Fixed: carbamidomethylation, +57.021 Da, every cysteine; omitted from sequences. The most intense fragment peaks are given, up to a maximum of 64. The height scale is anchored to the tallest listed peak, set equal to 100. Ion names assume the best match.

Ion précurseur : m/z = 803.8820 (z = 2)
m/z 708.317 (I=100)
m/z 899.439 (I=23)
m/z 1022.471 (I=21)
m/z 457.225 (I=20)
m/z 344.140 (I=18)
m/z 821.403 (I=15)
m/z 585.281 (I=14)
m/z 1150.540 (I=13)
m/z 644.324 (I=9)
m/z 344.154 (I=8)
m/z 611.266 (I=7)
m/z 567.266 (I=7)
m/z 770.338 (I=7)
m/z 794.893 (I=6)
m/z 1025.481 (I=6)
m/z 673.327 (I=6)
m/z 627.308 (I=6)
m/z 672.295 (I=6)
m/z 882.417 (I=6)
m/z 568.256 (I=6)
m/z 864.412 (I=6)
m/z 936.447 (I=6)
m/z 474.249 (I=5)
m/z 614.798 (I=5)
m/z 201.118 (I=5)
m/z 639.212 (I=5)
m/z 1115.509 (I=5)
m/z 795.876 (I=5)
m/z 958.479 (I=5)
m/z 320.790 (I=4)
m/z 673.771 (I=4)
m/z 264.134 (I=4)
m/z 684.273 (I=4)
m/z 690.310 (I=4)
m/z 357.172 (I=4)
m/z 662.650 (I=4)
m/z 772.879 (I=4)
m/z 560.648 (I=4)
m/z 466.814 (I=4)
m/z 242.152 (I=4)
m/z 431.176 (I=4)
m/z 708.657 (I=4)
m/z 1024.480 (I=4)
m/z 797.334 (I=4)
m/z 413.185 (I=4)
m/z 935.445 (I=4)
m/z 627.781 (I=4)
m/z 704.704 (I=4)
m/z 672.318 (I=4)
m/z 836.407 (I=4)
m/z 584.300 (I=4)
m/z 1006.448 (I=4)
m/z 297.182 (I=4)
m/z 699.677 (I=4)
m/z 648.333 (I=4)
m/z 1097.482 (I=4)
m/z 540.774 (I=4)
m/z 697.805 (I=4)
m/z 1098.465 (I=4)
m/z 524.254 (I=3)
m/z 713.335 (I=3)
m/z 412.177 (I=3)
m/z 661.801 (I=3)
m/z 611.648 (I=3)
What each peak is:
| m/z | ion |
|---|---|
| 611.27 | y5 |
| 708.32 | y6 |
| 821.40 | y7 |
| 935.45 | y8 |
| 1022.47 | y9 |
| 1150.54 | y10 |
| 344.14 | b3 |
| 457.23 | b4 |
| 585.28 | b5 |
| 672.32 | b6 |
| 899.44 | b8 |
| 690.31 | y6-H2O |
| 958.48 | y9-CH4SO |
| 567.27 | y10-NH3^2 |
| 568.26 | b5-NH3 |
| 882.42 | b8-NH3 |
| 201.12 | a2 |
| 644.32 | a6 |
| 357.17 | internal DLQ |
Best match: DLDLQSNLPM(+15.99)SETK
Chance of being right: 99%
Modifications: oxidation on M10 | Matched intensity: 58% | From protein: Crystallin beta-gamma domain containing 1 (CRYBG1, A0A3Q1MCW7) | Measured neutral mass: 1605.749 Da

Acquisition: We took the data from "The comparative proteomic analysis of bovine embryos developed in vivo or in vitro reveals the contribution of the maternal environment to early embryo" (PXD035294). Sample source (organism): Bos taurus. Recorded for this sample: material: pool of 4 embryos; time: 4-6 cell stage. For digestion, trypsin was used. Analysis was carried out on timsTOF.